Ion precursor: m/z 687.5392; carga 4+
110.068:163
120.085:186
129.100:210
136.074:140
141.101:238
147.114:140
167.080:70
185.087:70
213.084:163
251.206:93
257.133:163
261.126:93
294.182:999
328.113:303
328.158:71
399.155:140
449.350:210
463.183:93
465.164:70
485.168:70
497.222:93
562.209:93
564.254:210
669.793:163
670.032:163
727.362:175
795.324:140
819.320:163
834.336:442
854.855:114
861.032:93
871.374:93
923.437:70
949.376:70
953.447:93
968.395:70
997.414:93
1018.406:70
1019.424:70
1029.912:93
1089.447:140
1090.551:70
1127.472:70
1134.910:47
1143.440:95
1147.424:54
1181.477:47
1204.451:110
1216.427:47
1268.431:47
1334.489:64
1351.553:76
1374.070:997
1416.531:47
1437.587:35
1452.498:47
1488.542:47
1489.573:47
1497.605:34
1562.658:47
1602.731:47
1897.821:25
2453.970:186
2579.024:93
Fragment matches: y1 +K = 147.11, y2 +F = 294.18, y9++ = 564.25, y14++ = 854.86, y21 = 2579.02, b4 = 399.16, b5 +Y = 562.21, b21 = 2453.97, b18-H2O++ = 1029.91, a2 = 141.10, precursor++ = 1374.07, internal PDD = 328.11, Imm-H = 110.07, Imm-Y = 136.07
Putative IDs:
1. APDDYKPDHFGM[Oxidation]DDNREGFDDFK 90%
Mods: oxidation on M12 | Elemental formula: C119H163N31O43S | Monoisotopic mass: 2746.1242 Da | Mass error: +1.3 ppm | Bond coverage: 7 of 22 | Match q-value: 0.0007 | Neutral mass: 2746.128 Da | Residues whose order the peaks leave open: A1-P2, K6-H9, F10-D14, N15-D21

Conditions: The study looks for phosphoproteins that act downstream of SnRK2 protein kinases in abscisic acid (ABA) signalling in the moss Physcomitrella patens. Phosphoproteomes of a SnRK2 quadruple knockout mutant were measured by label-free LC-MS/MS, presumably alongside wild type. Sample details: organism: Physcomitrella patens. Proteolysis: trypsin. The mass spectrometer was TripleTOF 5600.